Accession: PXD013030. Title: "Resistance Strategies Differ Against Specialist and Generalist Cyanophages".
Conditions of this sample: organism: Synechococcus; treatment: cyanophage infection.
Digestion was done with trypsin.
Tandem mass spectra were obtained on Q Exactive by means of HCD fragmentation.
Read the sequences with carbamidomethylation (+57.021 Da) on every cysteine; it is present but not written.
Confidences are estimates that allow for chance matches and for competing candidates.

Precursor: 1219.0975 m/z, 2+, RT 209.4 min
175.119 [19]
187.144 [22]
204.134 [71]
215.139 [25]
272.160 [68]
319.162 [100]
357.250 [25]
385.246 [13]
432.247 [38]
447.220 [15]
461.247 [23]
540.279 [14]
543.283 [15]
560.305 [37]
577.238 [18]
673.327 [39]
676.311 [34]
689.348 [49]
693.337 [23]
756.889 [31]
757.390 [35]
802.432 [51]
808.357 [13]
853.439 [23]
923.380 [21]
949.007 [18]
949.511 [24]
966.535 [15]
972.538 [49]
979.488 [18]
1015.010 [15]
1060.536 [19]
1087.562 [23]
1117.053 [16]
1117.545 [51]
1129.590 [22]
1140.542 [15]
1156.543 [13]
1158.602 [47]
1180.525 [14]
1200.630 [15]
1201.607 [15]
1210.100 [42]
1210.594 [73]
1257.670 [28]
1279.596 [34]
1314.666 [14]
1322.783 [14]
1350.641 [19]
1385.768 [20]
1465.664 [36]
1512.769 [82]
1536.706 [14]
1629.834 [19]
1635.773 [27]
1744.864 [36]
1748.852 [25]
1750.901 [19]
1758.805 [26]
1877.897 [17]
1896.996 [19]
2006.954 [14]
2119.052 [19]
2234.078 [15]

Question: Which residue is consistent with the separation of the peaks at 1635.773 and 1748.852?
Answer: Difference 113.079, in line with leucine or isoleucine (L/I) (residue mass 113.084).

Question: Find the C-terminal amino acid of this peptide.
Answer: Lysine (K)

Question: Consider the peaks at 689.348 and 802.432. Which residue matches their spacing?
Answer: The residue matching the gap of 113.084 is leucine or isoleucine (L/I), residue mass 113.084.

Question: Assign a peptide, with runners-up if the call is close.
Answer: {"GFGFANVDDEKVADAVIEQLN(deam)GK": "99%"}

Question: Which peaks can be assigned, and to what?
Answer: 319.162 is y3 | 1210.594 is precursor-NH3^2 | 204.134 is y2 | 802.432 is y7 | 1117.545 is b21^2 | 689.348 is y6 | 972.538 is y9 | 1158.602 is y11 | 1210.100 is precursor-H2O^2 | 432.247 is y4 | 560.305 is y5 | 1465.664 is b14 | 1744.864 is y16 | 1279.596 is b12 | 676.311 is b7-NH3 | 1257.670 is y12 | 1635.773 is b16 | 1748.852 is b17 | 693.337 is b7 | 1087.562 is y10 | 1385.768 is y13 | 2119.052 is b20 | 1350.641 is b13 | 1629.834 is y15 | 979.488 is y18^2 | 577.238 is b6-NH3 | 1877.897 is b18 | 1117.053 is y21^2 | 1015.010 is y19^2 | 543.283 is y5-NH3 | 2234.078 is b21 | 1180.525 is b11 | 1536.706 is b15 | 808.357 is b8

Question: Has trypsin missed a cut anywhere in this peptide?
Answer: n = 1; after K11.